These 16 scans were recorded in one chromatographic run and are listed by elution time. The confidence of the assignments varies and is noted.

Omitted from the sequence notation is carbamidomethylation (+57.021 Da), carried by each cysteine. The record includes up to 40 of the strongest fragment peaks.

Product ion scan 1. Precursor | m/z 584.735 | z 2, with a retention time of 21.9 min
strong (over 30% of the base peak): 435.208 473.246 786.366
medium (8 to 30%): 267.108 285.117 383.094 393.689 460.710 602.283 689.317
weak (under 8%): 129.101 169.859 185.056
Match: NST[+79.9663]PSEPGSGR (70%) / NS[+79.9663]TPSEPGSGR (25%)
The fragments leave the site open.
Ions assigned, assuming the first: 185.056 (b2-17), 285.117 (b3-98), 383.094 (b3), 393.689 (y8(2+)), 435.208 (y9-98(2+)), 473.246 (y5), 602.283 (y6), 689.317 (y7), 786.366 (y8)

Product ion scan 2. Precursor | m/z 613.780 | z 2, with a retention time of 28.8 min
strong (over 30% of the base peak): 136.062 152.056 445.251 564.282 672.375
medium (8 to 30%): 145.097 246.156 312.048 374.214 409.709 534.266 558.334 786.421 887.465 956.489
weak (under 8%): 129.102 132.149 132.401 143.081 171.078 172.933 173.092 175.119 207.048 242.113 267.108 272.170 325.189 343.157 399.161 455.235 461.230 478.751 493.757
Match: TAS[+79.9663]TNNIAQAR (99%)
Ions assigned: 145.097 (a2), 173.092 (b2), 175.119 (y1), 242.113 (b3-98), 246.156 (y2), 343.157 (b4-98), 374.214 (y3), 445.251 (y4), 478.751 (y9-98(2+)), 558.334 (y5), 672.375 (y6), 786.421 (y7), 887.465 (y8), 956.489 (y9-98)

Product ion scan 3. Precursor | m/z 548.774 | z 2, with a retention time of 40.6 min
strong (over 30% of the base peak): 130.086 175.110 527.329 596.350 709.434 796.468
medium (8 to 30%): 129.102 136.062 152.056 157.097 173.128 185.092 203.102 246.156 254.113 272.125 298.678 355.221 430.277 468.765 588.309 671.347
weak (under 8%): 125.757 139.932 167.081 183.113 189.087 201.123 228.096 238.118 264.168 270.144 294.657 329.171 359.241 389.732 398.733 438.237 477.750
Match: TTSIS[+79.9663]PALAR (99%)
Ions assigned: 173.128 (int(SI-28)), 175.110 (a2), 183.113 (int(SI-18)), 185.092 (b2-18), 189.087 (int(TS)), 201.123 (int(SI)), 203.102 (b2), 246.156 (y2), 264.168 (y5(2+)), 272.125 (b3-18), 298.678 (y6-98(2+)), 355.221 (y7-98(2+)), 359.241 (y3), 398.733 (y8-98(2+)), 430.277 (y4), 527.329 (y5), 596.350 (y6-98), 709.434 (y7-98), 796.468 (y8-98)

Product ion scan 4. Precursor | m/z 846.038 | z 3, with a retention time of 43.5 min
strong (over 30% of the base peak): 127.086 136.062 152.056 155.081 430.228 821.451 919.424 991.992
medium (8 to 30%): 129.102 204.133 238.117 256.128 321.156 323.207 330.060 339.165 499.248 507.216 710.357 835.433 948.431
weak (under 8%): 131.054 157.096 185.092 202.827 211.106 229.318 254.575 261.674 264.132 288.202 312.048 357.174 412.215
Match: GPTTGEGALDLSDVHS[+79.9663]PPKS[+79.9663]PEGK (75%) / GPTTGEGALDLS[+79.9663]DVHSPPKS[+79.9663]PEGK (10%)
The fragments leave the site open.
Ions assigned, assuming the first: 127.086 (a2), 129.102 (y1-18), 155.081 (b2), 204.133 (y2), 238.117 (b3-18), 256.128 (b3), 323.207 (int(PPK)), 339.165 (b4-18), 357.174 (b4), 412.215 (y4-18), 430.228 (y4), 499.248 (y5-98), 821.451 (y8-98), 919.424 (y8)

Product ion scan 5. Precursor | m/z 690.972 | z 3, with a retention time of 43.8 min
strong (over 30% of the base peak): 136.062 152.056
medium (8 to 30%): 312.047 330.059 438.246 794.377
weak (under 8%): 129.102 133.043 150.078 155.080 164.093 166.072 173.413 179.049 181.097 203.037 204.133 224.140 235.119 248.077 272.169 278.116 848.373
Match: T[+79.9663]PTDPGLDSALEPSGDPHGK (45%) / TPTDPGLDS[+79.9663]ALEPSGDPHGK (5%) / TPT[+79.9663]DPGLDSALEPSGDPHGK (5%) / other (45%)
The fragments leave the site open.
Ions assigned, assuming the first: 129.102 (y1-18), 181.097 (b2-98), 204.133 (y2), 438.246 (y4), 794.377 (y8)

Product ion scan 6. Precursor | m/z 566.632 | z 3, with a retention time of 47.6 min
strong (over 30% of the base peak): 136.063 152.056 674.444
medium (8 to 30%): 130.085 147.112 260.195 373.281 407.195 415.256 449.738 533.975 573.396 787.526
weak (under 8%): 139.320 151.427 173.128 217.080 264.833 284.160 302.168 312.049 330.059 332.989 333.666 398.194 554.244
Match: NKRDS[+79.9663]TEITSILLK (60%) / NKRDST[+79.9663]EITSILLK (25%)
The fragments leave the site open.
Ions assigned, assuming the first: 130.085 (y1-17), 147.112 (y1), 260.195 (y2), 284.160 (int(ITS-18)), 302.168 (int(ITS)), 373.281 (y3), 407.195 (b7-98(2+)), 415.256 (int(ITSI)), 533.975 (p-98(3+)), 554.244 (b9-18(2+)), 573.396 (y5), 674.444 (y6), 787.526 (y7)

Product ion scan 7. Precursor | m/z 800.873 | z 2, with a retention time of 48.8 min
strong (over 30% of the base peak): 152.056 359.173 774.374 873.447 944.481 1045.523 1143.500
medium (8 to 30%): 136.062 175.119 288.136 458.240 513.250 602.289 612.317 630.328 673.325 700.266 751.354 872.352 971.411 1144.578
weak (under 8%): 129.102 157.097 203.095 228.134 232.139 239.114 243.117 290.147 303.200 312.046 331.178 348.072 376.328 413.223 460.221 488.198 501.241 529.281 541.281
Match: GVMAVTAVTATAAS[+79.9663]DR (95%)
Ions assigned: 129.102 (a2), 157.097 (b2), 175.119 (y1), 288.136 (b3), 290.147 (y2), 331.178 (a4), 359.173 (b4), 458.240 (b5), 501.241 (y5-98), 541.281 (b6-18), 602.289 (y6-98), 612.317 (b7-18), 630.328 (b7), 673.325 (y7-98), 700.266 (y6), 774.374 (y8-98), 872.352 (y8), 873.447 (y9-98), 944.481 (y10-98), 971.411 (y9), 1045.523 (y11-98), 1143.500 (y11), 1144.578 (y12-98)

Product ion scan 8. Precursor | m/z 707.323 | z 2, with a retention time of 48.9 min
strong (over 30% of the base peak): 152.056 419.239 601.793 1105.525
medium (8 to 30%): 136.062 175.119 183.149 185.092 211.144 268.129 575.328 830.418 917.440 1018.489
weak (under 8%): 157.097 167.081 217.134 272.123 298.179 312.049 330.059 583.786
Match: LPSTSGS[+79.9663]EGVPFR (90%) / LPSTS[+79.9663]GSEGVPFR (10%)
The fragments leave the site open.
Ions assigned, assuming the first: 157.097 (int(GV)), 167.081 (int(PS-18)), 175.119 (y1), 183.149 (a2), 185.092 (int(PS)), 211.144 (b2), 298.179 (b3), 419.239 (y3), 575.328 (y5), 601.793 (y12-98(2+)), 830.418 (y8-98), 917.440 (y9-98), 1018.489 (y10-98), 1105.525 (y11-98)

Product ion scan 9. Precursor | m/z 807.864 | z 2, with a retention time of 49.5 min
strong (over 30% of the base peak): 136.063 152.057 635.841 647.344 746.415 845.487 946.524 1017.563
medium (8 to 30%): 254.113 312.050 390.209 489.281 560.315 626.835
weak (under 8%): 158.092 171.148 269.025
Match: MDS[+79.9663]PSATVVSAVQSR (80%) / MDSPS[+79.9663]ATVVSAVQSR (15%)
The fragments leave the site open.
Ions assigned, assuming the first: 158.092 (y1-17), 390.209 (y3), 489.281 (y4), 560.315 (y5), 635.841 (y13-98(2+)), 647.344 (y6), 746.415 (y7), 845.487 (y8), 946.524 (y9), 1017.563 (y10)

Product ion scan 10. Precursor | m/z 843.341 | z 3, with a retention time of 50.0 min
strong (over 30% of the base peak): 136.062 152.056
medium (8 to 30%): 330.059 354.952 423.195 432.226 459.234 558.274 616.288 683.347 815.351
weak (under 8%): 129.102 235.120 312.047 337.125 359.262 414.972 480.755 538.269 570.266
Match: DGLHFLPHASSSAQS[+79.9663]PCGS[+79.9663]PGMK (55%) / DGLHFLPHASS[+79.9663]SAQSPCGS[+79.9663]PGMK (15%) / DGLHFLPHASSS[+79.9663]AQSPCGS[+79.9663]PGMK (10%) / DGLHFLPHAS[+79.9663]SSAQSPCGS[+79.9663]PGMK (5%)
The fragments leave the site open.
Ions assigned, assuming the first: 129.102 (y1-18), 423.195 (b4), 432.226 (y4), 459.234 (b8(2+)), 538.269 (b10(2+)), 558.274 (y6-98), 570.266 (b5), 616.288 (b12-18(2+)), 683.347 (b6), 815.351 (y8-98)

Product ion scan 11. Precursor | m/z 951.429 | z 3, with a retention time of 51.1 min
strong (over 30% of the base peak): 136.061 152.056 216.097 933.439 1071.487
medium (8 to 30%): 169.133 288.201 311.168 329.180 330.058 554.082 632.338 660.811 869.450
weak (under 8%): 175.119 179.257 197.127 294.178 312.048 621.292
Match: SQLPTLEQDGGTQNPVSS[+79.9663]PGM[+15.9949]SQELR (45%) / SQLPTLEQDGGTQNPVS[+79.9663]SPGM[+15.9949]SQELR (10%) / other (45%)
The fragments leave the site open.
Ions assigned, assuming the first: 175.119 (y1), 216.097 (b2), 288.201 (y2), 311.168 (b3-18), 329.180 (b3), 632.338 (y5), 869.450 (y8-64), 933.439 (y8)

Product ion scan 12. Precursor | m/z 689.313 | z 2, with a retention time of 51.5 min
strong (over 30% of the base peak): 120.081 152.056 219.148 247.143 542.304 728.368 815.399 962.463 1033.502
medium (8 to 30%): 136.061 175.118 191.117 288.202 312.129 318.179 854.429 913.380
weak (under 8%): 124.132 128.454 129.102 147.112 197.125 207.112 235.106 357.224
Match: FVAFSGEGQS[+79.9663]LR (99%)
Ions assigned: 120.081 (immonium F), 175.118 (y1), 207.112 (int(FS-28)), 219.148 (a2), 235.106 (int(FS)), 247.143 (b2), 288.202 (y2), 318.179 (b3), 357.224 (y3-98), 542.304 (y5-98), 728.368 (y7-98), 815.399 (y8-98), 913.380 (y8), 962.463 (y9-98), 1033.502 (y10-98)

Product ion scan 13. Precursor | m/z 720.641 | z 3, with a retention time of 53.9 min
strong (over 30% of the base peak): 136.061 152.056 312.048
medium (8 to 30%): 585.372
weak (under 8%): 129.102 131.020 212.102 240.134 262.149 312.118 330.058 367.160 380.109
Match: [-17.0265]-QAEMGTQEKS[+79.9663]PGTS[+79.9663]PLLSR (40%) / [-17.0265]-QAEMGTQEKSPGT[+79.9663]S[+79.9663]PLLSR (5%) / [-17.0265]-QAEMGTQEKS[+79.9663]PGT[+79.9663]SPLLSR (5%) / other (50%)
The fragments leave the site open.
Ions assigned, assuming the first: 262.149 (y2), 312.118 (b3), 585.372 (y5)

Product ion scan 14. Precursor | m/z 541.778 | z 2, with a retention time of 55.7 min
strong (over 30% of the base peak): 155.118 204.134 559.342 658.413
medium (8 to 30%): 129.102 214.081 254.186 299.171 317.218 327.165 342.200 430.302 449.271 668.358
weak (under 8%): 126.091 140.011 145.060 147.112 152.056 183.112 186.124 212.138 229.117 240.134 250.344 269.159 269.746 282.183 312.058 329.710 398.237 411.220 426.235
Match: SGLS[+79.9663]DIILGK (50%) / SGS[+79.9663]LDIILGK (35%) / S[+79.9663]GLSDIILGK (10%)
Ions assigned, assuming the first: 129.102 (y1-18), 145.060 (b2), 147.112 (y1), 186.124 (y2-18), 204.134 (y2), 229.117 (int(DI)), 240.134 (b3-18), 317.218 (y3), 327.165 (b4-98), 329.710 (y6(2+)), 342.200 (int(DII)), 430.302 (y4), 449.271 (y9-98(2+)), 658.413 (y6), 668.358 (b7-98)

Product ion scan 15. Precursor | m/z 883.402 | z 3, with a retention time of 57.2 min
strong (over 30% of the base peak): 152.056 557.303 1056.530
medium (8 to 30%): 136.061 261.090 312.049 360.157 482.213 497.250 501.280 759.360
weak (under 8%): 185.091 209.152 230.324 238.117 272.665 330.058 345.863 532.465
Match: MEVLS[+79.9663]PASPGGLSDGNPSLSDPSTPR (30%) / MEVLSPAS[+79.9663]PGGLSDGNPSLSDPSTPR (25%) / MEVLSPASPGGLS[+79.9663]DGNPSLSDPSTPR (5%) / other (40%)
The fragments leave the site open.
Ions assigned, assuming the first: 185.091 (int(SP)), 261.090 (b2), 360.157 (b3), 557.303 (y5), 759.360 (y7), 1056.530 (y10)

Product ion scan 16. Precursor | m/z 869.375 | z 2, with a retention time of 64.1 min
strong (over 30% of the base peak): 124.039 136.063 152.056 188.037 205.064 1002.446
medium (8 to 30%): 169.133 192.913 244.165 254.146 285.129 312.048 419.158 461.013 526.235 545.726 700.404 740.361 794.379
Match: GM[+15.9949]YDGPVFDLTTT[+79.9663]PK (60%) / GM[+15.9949]YDGPVFDLTT[+79.9663]TPK (20%) / GM[+15.9949]YDGPVFDLT[+79.9663]TTPK (10%)
The fragments leave the site open.
Ions assigned, assuming the first: 205.064 (b2), 244.165 (y2), 419.158 (b4-64), 526.235 (y4), 740.361 (y6), 1002.446 (y8)

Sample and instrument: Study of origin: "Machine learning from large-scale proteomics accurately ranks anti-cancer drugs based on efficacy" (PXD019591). organism=Homo sapiens. Sample conditions: material: cancer cell line. Protease for the digest: trypsin. Instrument for these spectra: Q Exactive Plus.